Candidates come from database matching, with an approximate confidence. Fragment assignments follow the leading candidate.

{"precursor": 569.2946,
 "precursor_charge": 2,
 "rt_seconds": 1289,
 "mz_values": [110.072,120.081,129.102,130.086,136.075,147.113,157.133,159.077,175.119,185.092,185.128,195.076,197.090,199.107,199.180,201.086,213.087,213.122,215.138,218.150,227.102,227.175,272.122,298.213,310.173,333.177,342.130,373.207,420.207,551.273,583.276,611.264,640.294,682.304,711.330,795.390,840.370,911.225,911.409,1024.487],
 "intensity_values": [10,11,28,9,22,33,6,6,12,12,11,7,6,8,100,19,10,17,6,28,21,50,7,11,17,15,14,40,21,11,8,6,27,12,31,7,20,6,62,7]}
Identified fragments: 147.113 -> y1 +K, 218.150 -> y2 +A, 333.177 -> y3 +D, 420.207 -> y4 +S, 583.276 -> y5 +Y, 640.294 -> y6 +G, 711.330 -> y7 +A, 840.370 -> y8 +E, 911.409 -> y9 +A, 1024.487 -> y10 +L, 227.175 -> b2 +LL, 298.213 -> b3 +A, 129.102 -> y1-H2O, 130.086 -> y1-NH3, 199.180 -> a2, 157.133 -> LA-CO internal, 185.128 -> LA internal, 201.086 -> AE internal, 272.122 -> AEA internal, 136.075 -> imm(Y)
Putative IDs: {"LLAEAGYSDAK": 0.99}
PTMs: none
Calculated monoisotopic mass: 1136.5714 Da
Matched intensity: 68%
Bond coverage: 10 of 10
Observed mass: 1136.575 Da

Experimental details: Peptides were generated by digestion with trypsin. MS2 spectra: HCD, acquired on Q Exactive.